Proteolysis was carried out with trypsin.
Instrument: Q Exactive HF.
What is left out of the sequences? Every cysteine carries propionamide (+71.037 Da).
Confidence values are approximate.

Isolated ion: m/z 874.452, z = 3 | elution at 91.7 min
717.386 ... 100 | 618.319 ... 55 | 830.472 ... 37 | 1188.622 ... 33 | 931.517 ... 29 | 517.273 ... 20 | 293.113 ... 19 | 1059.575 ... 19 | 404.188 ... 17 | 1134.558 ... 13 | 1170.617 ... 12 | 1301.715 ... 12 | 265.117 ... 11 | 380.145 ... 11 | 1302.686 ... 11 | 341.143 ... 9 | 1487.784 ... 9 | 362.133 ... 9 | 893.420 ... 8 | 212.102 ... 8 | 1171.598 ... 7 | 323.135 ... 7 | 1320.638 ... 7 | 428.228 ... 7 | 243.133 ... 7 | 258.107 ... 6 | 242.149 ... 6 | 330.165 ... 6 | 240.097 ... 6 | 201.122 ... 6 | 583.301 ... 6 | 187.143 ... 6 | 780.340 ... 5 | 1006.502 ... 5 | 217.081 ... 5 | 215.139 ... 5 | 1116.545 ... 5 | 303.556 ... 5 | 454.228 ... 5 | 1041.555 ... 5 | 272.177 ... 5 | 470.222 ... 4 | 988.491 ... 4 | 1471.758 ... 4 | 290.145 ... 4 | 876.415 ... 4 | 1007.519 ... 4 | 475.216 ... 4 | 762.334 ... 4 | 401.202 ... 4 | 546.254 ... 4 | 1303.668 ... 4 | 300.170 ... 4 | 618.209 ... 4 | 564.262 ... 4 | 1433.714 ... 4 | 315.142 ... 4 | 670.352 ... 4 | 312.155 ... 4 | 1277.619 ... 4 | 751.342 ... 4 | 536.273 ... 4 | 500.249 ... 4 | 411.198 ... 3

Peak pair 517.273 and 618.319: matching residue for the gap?
gap=101.046; residue=threonine (T); residue mass=101.048

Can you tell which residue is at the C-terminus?
R (arginine).

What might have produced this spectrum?
- YESLASELLQWIEQTIVTLNDR | 0.99

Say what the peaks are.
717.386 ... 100 y6 | 618.319 ... 55 y5 | 830.472 ... 37 y7 | 1188.622 ... 33 y10 | 931.517 ... 29 y8 | 517.273 ... 20 y4 | 293.113 ... 19 b2 | 1059.575 ... 19 y9 | 404.188 ... 17 y3 | 1134.558 ... 13 b10 | 1170.617 ... 12 y10-H2O | 1301.715 ... 12 y11 | 265.117 ... 11 a2 | 380.145 ... 11 b3 | 1302.686 ... 11 ? | 341.143 ... 9 ? | 1487.784 ... 9 y12 | 362.133 ... 9 b3-H2O | 893.420 ... 8 b8 | 212.102 ... 8 ? | 1171.598 ... 7 y10-NH3 | 323.135 ... 7 ? | 1320.638 ... 7 b11 | 428.228 ... 7 internal LQW | 243.133 ... 7 internal EL | 258.107 ... 6 internal EQ | 242.149 ... 6 internal LQ | 330.165 ... 6 internal ESL | 240.097 ... 6 internal EQ-H2O | 201.122 ... 6 internal SL | 583.301 ... 6 ? | 187.143 ... 6 internal TI-CO | 780.340 ... 5 b7 | 1006.502 ... 5 b9 | 217.081 ... 5 internal ES | 215.139 ... 5 internal TI | 1116.545 ... 5 b10-H2O | 303.556 ... 5 ? | 454.228 ... 5 ? | 1041.555 ... 5 y9-H2O | 272.177 ... 5 internal WI-CO | 470.222 ... 4 ? | 988.491 ... 4 b9-H2O | 1471.758 ... 4 ? | 290.145 ... 4 y2 | 876.415 ... 4 ? | 1007.519 ... 4 ? | 475.216 ... 4 b4-H2O | 762.334 ... 4 b7-H2O | 401.202 ... 4 internal ESLA | 546.254 ... 4 b5-H2O | 1303.668 ... 4 ? | 300.170 ... 4 internal WI | 618.209 ... 4 ? | 564.262 ... 4 b5 | 1433.714 ... 4 b12 | 315.142 ... 4 internal QW | 670.352 ... 4 ? | 312.155 ... 4 internal ESL-H2O | 1277.619 ... 4 ? | 751.342 ... 4 ? | 536.273 ... 4 a5 | 500.249 ... 4 y4-NH3 | 411.198 ... 3 ?

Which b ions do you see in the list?
b2, b3, b5, b7, b8, b9, b10, b11 and b12.

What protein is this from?
Spectrin beta chain (SPTBN2, A0AAA9TLS4), residues 338 to 359.

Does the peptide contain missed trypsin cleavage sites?
The peptide contains none.

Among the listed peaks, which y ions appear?
y2, y3, y4, y5, y6, y7, y8, y9, y10, y11 and y12.